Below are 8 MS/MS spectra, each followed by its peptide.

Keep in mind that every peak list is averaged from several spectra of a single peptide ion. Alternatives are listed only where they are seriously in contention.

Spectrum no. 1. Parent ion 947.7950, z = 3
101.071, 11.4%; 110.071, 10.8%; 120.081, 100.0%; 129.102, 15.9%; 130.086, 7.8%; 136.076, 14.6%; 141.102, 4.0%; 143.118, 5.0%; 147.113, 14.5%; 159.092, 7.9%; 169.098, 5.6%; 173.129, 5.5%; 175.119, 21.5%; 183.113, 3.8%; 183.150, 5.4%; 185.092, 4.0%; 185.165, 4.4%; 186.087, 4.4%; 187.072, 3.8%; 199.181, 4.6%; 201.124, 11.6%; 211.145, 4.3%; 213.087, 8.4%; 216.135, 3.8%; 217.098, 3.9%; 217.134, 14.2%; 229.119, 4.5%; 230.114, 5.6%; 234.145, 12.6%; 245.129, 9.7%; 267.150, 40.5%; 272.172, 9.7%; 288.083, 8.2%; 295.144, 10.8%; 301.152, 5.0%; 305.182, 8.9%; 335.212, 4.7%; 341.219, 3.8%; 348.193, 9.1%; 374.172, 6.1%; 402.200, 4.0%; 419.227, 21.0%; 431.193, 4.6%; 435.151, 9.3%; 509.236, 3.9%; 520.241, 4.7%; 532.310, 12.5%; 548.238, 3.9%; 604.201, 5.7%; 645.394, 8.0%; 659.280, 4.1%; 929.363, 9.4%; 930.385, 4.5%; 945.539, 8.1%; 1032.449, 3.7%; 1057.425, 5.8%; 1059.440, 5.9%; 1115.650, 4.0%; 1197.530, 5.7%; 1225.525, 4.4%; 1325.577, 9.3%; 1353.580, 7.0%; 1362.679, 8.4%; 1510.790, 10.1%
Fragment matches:
| m/z | ion |
|---|---|
| 101.071 | Q immonium |
| 120.081 | F immonium |
| 129.102 | y1-H2O |
| 130.086 | y1-NH3 |
| 141.102 | int. PA-CO |
| 147.113 | y1 |
| 169.098 | int. PA |
| 183.150 | int. LP-CO |
| 185.092 | int. PD-CO |
| 186.087 | int. NA |
| 187.072 | int. EG |
| 211.145 | int. LP |
| 213.087 | int. PD |
| 216.135 | y2-H2O |
| 217.134 | int. PF-CO |
| 234.145 | y2 |
| 245.129 | int. PF |
| 267.150 | a2 |
| 295.144 | b2 |
| 301.152 | int. GSGV |
| 305.182 | y3 |
| 341.219 | int. IIN |
| 374.172 | int. PFE |
| 402.200 | y4-NH3 |
| 419.227 | y4 |
| 431.193 | int. PFEG |
| 509.236 | int. PDQPA |
| 532.310 | y5 |
| 604.201 | b5 |
| 645.394 | y6 |
| 929.363 | b8 |
| 945.539 | y10 |
| 1057.425 | b9 |
| 1115.650 | y12 |
| 1197.530 | a11 |
| 1225.525 | b11 |
| 1325.577 | a12 |
| 1353.580 | b12 |
Call: FFGDDLPDQPAQPFEGLGSGVIINASK, carrying a sodium ion in place of a proton (+21.982 Da) at an undetermined site
Certainty: 99%
Alternatives: nothing close

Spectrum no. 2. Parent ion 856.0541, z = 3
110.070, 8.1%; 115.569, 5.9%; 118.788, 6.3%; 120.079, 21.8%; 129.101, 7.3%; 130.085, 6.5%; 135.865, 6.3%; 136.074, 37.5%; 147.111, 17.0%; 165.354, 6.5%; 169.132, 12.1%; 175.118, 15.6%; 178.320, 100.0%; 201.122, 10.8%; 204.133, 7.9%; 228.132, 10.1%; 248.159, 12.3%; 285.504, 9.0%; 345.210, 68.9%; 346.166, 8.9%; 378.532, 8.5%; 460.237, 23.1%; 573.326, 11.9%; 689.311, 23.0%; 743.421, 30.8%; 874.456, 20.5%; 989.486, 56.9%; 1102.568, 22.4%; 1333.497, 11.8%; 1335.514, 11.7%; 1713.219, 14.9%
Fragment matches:
| m/z | ion |
|---|---|
| 129.101 | y1-H2O |
| 130.085 | y1-NH3 |
| 136.074 | Y immonium |
| 147.111 | y1 |
| 248.159 | y2 |
| 345.210 | y3 |
| 460.237 | y4 |
| 573.326 | y5 |
| 743.421 | y7 |
| 874.456 | y8 |
| 989.486 | y9 |
| 1102.568 | y10 |
| 1333.497 | b12 |
Call: YGYNAATEEYGNMIDMGILDPTK
Certainty: 90%
Alternatives: nothing close
Calculated monoisotopic mass: 2565.1403 Da

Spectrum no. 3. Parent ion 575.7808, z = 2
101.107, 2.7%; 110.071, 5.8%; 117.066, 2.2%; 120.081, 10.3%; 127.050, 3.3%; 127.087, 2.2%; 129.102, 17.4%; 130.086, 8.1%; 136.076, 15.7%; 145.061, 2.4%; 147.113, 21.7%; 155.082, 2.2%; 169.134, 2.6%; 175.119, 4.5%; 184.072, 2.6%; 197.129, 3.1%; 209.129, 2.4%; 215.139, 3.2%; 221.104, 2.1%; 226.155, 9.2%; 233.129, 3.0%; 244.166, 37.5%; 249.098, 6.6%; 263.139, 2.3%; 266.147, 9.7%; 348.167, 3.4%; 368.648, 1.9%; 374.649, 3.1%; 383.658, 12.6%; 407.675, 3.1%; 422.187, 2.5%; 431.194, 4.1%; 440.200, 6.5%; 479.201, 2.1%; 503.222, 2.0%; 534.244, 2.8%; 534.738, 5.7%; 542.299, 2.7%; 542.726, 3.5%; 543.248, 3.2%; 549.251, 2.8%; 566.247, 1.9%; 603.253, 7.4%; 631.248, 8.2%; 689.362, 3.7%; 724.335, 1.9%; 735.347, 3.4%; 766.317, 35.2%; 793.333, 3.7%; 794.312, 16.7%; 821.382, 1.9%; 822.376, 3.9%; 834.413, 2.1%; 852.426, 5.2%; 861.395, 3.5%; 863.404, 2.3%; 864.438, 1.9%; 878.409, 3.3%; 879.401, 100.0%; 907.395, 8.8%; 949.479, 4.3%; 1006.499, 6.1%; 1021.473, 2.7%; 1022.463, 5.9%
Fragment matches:
| m/z | ion |
|---|---|
| 101.107 | K immonium |
| 117.066 | a2 |
| 120.081 | F immonium |
| 127.050 | b2-H2O |
| 136.076 | Y immonium |
| 145.061 | b2 |
| 184.072 | b3-H2O |
| 266.147 | y2 |
| 542.299 | y4 |
| 689.362 | y5 |
| 852.426 | y6 |
| 949.479 | y7 |
| 1006.499 | y8 |
Call: GSGPYFYLPK plus a sodium ion in place of a proton (+21.982 Da), site not determined
Certainty: 90%
Alternatives: nothing close

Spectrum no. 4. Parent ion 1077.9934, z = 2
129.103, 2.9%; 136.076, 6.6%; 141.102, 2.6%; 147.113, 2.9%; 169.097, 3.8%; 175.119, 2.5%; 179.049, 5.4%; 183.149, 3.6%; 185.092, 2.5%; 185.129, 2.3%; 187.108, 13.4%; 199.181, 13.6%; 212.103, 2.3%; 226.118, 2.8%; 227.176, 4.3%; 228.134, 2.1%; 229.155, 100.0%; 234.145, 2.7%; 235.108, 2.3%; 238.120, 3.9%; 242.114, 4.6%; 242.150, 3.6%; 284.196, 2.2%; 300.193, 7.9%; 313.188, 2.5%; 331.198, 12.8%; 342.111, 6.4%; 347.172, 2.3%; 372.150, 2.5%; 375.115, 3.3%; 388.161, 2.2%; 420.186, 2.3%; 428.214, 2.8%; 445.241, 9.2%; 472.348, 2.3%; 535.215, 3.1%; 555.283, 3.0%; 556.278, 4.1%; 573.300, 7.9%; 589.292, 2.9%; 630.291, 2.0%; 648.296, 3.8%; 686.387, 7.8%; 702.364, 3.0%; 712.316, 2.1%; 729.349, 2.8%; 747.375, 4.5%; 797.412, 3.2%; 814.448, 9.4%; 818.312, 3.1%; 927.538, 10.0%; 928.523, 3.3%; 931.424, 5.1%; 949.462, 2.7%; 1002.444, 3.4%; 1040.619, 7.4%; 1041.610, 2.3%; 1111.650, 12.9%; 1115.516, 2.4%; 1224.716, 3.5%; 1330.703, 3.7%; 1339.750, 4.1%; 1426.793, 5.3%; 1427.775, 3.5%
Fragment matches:
| m/z | ion |
|---|---|
| 136.076 | Y immonium |
| 229.155 | y2 |
| 235.108 | b2 |
| 300.193 | y3 |
| 372.150 | int. AGQD |
| 388.161 | int. NC[Carbamidomethyl]L |
| 420.186 | b4 |
| 535.215 | b5 |
| 573.300 | y5 |
| 630.291 | b6-H2O |
| 648.296 | b6 |
| 729.349 | b7-H2O |
| 747.375 | b7 |
| 931.424 | b9-NH3 |
| 1002.444 | b10-NH3 |
Call: YAGQDIVSNASC[Carbamidomethyl]TTNC[Carbamidomethyl]LAPL
Certainty: 90%
Alternatives: nothing close
Calculated monoisotopic mass: 2153.9722 Da

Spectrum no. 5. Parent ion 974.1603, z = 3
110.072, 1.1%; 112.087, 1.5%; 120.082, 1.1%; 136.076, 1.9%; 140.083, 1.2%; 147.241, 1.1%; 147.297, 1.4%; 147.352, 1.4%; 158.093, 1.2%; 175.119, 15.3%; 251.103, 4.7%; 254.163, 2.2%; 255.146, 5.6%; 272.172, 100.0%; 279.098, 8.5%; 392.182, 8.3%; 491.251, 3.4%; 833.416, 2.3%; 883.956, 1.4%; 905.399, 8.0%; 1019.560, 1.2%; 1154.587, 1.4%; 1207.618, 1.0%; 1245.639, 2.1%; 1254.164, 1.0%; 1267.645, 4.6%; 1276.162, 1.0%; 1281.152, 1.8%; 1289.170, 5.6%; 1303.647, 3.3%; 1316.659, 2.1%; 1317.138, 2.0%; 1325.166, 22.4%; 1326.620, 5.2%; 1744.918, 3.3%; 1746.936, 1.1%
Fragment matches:
| m/z | ion |
|---|---|
| 112.087 | R-NH3 immonium |
| 136.076 | Y immonium |
| 158.093 | y1-NH3 |
| 175.119 | y1 |
| 251.103 | a2 |
| 254.163 | y2-H2O |
| 255.146 | y2-NH3 |
| 272.172 | y2 |
| 279.098 | b2 |
| 392.182 | b3 |
| 491.251 | b4 |
| 883.956 | b16++ |
| 1019.560 | b9 |
| 1154.587 | y11 |
| 1267.645 | b11 |
| 1316.659 | b25-NH3++ |
| 1325.166 | b25++ |
| 1326.620 | y13 |
Call: DYLVVATTRPETLLGDTGVAVNPEDPR + a sodium ion in place of a proton (+21.982 Da) (site open)
Certainty: 90%
Alternatives: nothing close

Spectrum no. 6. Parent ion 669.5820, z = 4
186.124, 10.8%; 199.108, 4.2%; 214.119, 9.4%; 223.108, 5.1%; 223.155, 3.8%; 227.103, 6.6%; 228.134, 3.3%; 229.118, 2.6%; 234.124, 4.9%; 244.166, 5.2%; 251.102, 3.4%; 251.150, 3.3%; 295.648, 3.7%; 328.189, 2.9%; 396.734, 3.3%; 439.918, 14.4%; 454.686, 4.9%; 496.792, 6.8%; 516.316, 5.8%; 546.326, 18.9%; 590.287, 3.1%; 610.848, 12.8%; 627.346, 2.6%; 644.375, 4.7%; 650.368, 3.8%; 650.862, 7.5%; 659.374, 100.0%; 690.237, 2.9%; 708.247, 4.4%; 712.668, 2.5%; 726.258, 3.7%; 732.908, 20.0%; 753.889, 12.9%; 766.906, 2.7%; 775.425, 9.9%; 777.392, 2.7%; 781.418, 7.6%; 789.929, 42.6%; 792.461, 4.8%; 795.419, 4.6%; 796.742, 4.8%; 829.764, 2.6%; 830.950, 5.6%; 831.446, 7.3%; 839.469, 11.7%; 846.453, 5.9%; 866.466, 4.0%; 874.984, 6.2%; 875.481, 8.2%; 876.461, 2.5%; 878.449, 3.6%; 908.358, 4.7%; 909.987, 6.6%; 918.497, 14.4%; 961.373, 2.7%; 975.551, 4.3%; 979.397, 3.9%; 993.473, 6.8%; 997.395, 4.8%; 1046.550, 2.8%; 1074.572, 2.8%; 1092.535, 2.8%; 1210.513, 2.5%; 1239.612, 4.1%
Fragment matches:
| m/z | ion |
|---|---|
| 199.108 | int. PE-CO |
| 223.108 | a2 |
| 223.155 | int. LH-CO |
| 227.103 | int. PE |
| 229.118 | int. EV |
| 251.102 | b2 |
| 251.150 | int. LH |
| 396.734 | y7++ |
| 439.918 | y12+++ |
| 496.792 | y9++ |
| 546.326 | y10++ |
| 610.848 | y11++ |
| 650.368 | y12-H2O++ |
| 650.862 | y12-NH3++ |
| 659.374 | y12++ |
| 708.247 | b7-H2O |
| 726.258 | b7 |
| 732.908 | y13++ |
| 781.418 | y14-H2O++ |
| 792.461 | y7 |
| 830.950 | y15-H2O++ |
| 831.446 | y15-NH3++ |
| 866.466 | y16-H2O++ |
| 875.481 | y16++ |
| 908.358 | b9-H2O |
| 909.987 | y17-H2O++ |
| 979.397 | b10-H2O |
Call: YSDN[Deamidated]GSTLSAVN[Deamidated]FPEVSLPLHGGRR
Certainty: 90%
Alternatives: nothing close
Calculated monoisotopic mass: 2674.2987 Da

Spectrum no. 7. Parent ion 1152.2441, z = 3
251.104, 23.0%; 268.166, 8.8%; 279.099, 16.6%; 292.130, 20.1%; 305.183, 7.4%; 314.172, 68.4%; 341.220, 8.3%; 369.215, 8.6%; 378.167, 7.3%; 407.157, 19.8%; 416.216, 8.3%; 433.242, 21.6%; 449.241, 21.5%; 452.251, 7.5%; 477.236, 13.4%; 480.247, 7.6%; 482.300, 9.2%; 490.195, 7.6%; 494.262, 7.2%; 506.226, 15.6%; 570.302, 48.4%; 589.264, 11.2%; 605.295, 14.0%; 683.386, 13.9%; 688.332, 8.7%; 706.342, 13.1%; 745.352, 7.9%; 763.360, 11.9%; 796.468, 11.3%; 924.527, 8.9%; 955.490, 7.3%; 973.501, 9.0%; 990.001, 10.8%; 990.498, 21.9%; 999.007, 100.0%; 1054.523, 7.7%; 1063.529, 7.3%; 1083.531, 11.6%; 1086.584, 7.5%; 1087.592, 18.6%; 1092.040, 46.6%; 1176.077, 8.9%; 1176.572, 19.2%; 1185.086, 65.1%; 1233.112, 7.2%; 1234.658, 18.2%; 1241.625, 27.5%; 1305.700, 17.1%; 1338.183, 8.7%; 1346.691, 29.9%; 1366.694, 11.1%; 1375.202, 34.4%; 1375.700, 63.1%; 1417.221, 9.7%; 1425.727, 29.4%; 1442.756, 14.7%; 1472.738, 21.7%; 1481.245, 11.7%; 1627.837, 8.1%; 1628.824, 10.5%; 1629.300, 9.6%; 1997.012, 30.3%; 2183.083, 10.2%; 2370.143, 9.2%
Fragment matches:
| m/z | ion |
|---|---|
| 251.104 | int. DY-CO |
| 268.166 | int. GPI |
| 279.099 | int. DY |
| 292.130 | int. YQ |
| 305.183 | y3 |
| 314.172 | b3 |
| 369.215 | int. TGPI |
| 378.167 | int. VDY |
| 407.157 | int. DYQ |
| 416.216 | y4-NH3 |
| 433.242 | y4 |
| 449.241 | a4 |
| 477.236 | b4 |
| 506.226 | int. VDYQ |
| 570.302 | y5 |
| 605.295 | b5 |
| 683.386 | y6 |
| 688.332 | b6-H2O |
| 706.342 | b6 |
| 745.352 | b7-H2O |
| 763.360 | b7 |
| 796.468 | y7 |
| 924.527 | y8 |
| 955.490 | b9-H2O |
| 973.501 | b9 |
| 990.001 | y18-H2O++ |
| 990.498 | y18-NH3++ |
| 999.007 | y18++ |
| 1054.523 | y19-H2O++ |
| 1063.529 | y19++ |
| 1083.531 | y20-NH3++ |
| 1086.584 | b10 |
| 1087.592 | y9 |
| 1092.040 | y20++ |
| 1176.572 | y21-NH3++ |
| 1185.086 | y21++ |
| 1233.112 | y22-NH3++ |
| 1234.658 | y10 |
| 1241.625 | y22++ |
| 1305.700 | y11 |
| 1338.183 | y24-NH3++ |
| 1346.691 | y24++ |
| 1366.694 | y25-NH3++ |
| 1375.202 | y25++ |
| 1375.700 | y25++ isotope |
| 1417.221 | y26-NH3++ |
| 1425.727 | y26++ |
| 1442.756 | y12 |
| 1481.245 | y27-NH3++ |
| 1627.837 | y14 |
| 1628.824 | y14 isotope |
| 1997.012 | y18 |
| 2183.083 | y20 |
Call: VVDYQTGPIIWGEPGTNGQHAFYQLIHQGTK
Certainty: 99%
Alternatives: nothing close
Calculated monoisotopic mass: 3453.7106 Da

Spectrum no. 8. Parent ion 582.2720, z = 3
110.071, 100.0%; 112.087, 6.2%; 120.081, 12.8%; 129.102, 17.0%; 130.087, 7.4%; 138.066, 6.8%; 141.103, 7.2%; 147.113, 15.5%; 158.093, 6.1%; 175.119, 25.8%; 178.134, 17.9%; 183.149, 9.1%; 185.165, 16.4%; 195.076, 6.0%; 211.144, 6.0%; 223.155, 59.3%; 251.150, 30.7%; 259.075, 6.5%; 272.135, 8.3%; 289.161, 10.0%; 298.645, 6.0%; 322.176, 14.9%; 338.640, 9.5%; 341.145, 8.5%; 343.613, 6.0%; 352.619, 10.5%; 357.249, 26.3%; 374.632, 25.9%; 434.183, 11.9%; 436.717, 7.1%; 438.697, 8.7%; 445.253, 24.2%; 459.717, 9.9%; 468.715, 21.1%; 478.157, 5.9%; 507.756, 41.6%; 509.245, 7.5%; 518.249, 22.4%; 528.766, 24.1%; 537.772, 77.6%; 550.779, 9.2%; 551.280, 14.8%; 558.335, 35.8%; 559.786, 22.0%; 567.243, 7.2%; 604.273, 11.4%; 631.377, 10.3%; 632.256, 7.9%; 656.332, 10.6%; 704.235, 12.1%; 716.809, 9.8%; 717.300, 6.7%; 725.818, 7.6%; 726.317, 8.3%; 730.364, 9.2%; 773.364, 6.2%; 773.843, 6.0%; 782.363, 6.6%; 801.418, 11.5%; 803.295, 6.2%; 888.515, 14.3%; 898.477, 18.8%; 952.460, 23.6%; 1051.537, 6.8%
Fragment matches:
| m/z | ion |
|---|---|
| 110.071 | H immonium |
| 112.087 | R-NH3 immonium |
| 158.093 | y1-NH3 |
| 175.119 | y1 |
| 223.155 | a2 |
| 251.150 | b2 |
| 272.135 | y3-NH3 |
| 289.161 | y3 |
| 341.145 | int. PAGD |
| 374.632 | b7++ |
| 445.253 | y5 |
| 558.335 | y6 |
| 567.243 | y12-NH3++ |
| 656.332 | y7-NH3 |
| 801.418 | y9 |
| 898.477 | y10 |
Call: HLGADTDVPAGDIGVGGR with a potassium ion in place of a proton (+37.956 Da); the site is not settled
Certainty: 99%
Alternatives: nothing close

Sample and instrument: Origin (species): Escherichia coli. Peptide fragmentation: HCD.